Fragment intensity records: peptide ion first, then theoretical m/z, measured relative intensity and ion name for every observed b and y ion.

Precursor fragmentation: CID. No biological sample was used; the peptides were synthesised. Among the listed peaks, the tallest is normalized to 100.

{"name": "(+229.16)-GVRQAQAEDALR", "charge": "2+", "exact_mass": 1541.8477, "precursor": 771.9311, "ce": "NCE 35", "msms": [[287.192, 2, "b1"], [288.203, 2, "y2"], [359.240, 74, "y3"], [386.260, 3, "b2"], [435.261, 2, "b6(2+)"], [470.780, 1, "b7(2+)"], [474.267, 24, "y4"], [501.254, 1, "y9(2+)"], [535.301, 5, "b8(2+)"], [542.361, 8, "b3"], [579.305, 1, "y10(2+)"], [603.310, 2, "y5"], [628.839, 22, "y11(2+)"], [674.347, 4, "y6"], [802.405, 2, "y7"], [869.515, 4, "b6"], [873.442, 7, "y8"], [940.553, 3, "b7"], [1001.501, 10, "y9"], [1069.595, 25, "b8"], [1184.622, 100, "b9"], [1255.659, 6, "b10"], [1256.671, 3, "y11"], [1368.743, 23, "b11"]]}

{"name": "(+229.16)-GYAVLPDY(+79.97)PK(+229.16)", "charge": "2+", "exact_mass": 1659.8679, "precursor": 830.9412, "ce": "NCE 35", "msms": [[287.192, 3, "b1"], [376.276, 17, "y1"], [450.255, 12, "b2"], [464.723, 1, "y5(2+)"], [473.328, 16, "y2"], [521.292, 28, "b3"], [620.361, 71, "b4"], [716.358, 43, "y3"], [733.445, 100, "b5"], [928.438, 93, "y5"], [945.524, 56, "b7"], [1041.522, 31, "y6"], [1140.590, 9, "y7"], [1188.554, 7, "b8"], [1211.627, 6, "y8"], [1374.691, 2, "y9"]]}

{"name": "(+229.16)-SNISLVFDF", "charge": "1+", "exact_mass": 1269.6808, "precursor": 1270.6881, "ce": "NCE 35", "msms": [[431.245, 6, "b2"], [544.329, 12, "b3"], [631.361, 22, "b4"], [727.366, 1, "y6"], [744.445, 45, "b5"], [843.514, 76, "b6"], [990.582, 35, "b7"], [1105.609, 100, "b8"]]}